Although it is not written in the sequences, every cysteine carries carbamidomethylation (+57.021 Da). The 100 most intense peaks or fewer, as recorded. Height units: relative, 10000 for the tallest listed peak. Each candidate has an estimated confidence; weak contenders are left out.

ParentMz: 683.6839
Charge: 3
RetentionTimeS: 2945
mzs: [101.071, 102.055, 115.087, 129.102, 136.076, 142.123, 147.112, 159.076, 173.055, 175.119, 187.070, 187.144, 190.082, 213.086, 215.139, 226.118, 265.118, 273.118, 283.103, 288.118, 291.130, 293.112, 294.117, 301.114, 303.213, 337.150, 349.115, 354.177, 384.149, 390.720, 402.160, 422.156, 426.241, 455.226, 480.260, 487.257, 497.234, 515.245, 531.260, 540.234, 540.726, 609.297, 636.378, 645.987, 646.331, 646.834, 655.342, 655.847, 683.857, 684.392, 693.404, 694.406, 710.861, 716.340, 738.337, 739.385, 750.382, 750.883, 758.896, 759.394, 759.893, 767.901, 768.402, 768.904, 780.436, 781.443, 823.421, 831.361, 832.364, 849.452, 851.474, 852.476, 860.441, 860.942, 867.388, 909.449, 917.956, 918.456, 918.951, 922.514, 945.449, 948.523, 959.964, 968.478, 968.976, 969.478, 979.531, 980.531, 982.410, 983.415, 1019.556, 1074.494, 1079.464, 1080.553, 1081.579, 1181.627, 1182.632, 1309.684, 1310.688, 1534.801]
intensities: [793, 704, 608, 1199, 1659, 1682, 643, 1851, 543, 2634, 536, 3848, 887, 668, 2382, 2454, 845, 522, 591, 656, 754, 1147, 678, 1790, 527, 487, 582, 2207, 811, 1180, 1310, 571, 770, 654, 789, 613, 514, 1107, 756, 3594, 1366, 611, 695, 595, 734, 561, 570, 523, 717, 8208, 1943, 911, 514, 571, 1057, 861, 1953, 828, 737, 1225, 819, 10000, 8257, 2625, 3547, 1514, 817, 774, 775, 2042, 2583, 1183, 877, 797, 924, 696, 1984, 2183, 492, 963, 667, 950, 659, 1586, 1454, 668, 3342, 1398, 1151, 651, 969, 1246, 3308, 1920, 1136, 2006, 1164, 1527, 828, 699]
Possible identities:
1) ITN[Deamidated]GQPQQTTGAASGGYIKR (prob. 98%)
Modifications: deamidation on N3
Molecular formula: C86H141N27O31
From protein: Synaptosomal-associated protein 23 (Snap23, O09044)
Taxon: Mus musculus
Neutral mass: 2048.030 Da
Residues whose order the peaks leave open: G4-Q5, P6-Q7, G16-I18
Explained peaks:
175.119  y(1)
303.213  y(2)
636.378  y(5)
693.404  y(6)
780.436  y(7)
390.720  y(7) 2+
851.474  y(8)
426.241  y(8) 2+
922.514  y(9)
979.531  y(10)
1181.627  y(12)
1309.684  y(13)
655.342  y(13) 2+
1534.801  y(15)
767.901  y(15) 2+
860.441  y(17) 2+
917.956  y(18) 2+
968.478  y(19) 2+
645.987  y(19) 3+
215.139  b(2)
515.245  b(5)
710.861  y(14)-NH3 2+
758.896  y(15)-H2O 2+
759.394  y(15)-NH3 2+
823.421  y(16)-NH3 2+
909.449  y(18)-NH3 2+
959.964  y(19)-NH3 2+
497.234  b(5)-H2O
187.144  a(2)
159.076  internal TG
173.055  internal N[Deamidated]G
226.118  internal QP
273.118  internal ASGG
301.114  internal N[Deamidated]GQ
354.177  internal QPQ
402.160  internal TN[Deamidated]GQ
455.226  internal PQQT
101.071  immonium Q
136.076  immonium Y
655.847  y(13) 2+ isotope
694.406  y(6) isotope
759.893  y(15)-NH3 2+ isotope
768.402  y(15) 2+ isotope
768.904  y(15) 2+ 2nd isotope
781.443  y(7) isotope
852.476  y(8) isotope
860.942  y(17) 2+ isotope
918.456  y(18) 2+ isotope
918.951  y(18) 2+ 2nd isotope
968.976  y(19) 2+ isotope
969.478  y(19) 2+ 2nd isotope
980.531  y(10) isotope
1182.632  y(12) isotope
1310.688  y(13) isotope

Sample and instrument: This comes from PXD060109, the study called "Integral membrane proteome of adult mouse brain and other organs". The sample was prepared from Mus musculus. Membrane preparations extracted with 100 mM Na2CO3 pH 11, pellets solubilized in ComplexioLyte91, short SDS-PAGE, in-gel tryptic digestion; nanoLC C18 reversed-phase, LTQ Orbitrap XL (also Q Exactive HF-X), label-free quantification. Conditions of this sample: genotype: wild type; material: kidney; extract: integral membrane fraction (carbonate-extracted); time: adult. The digest was prepared with trypsin.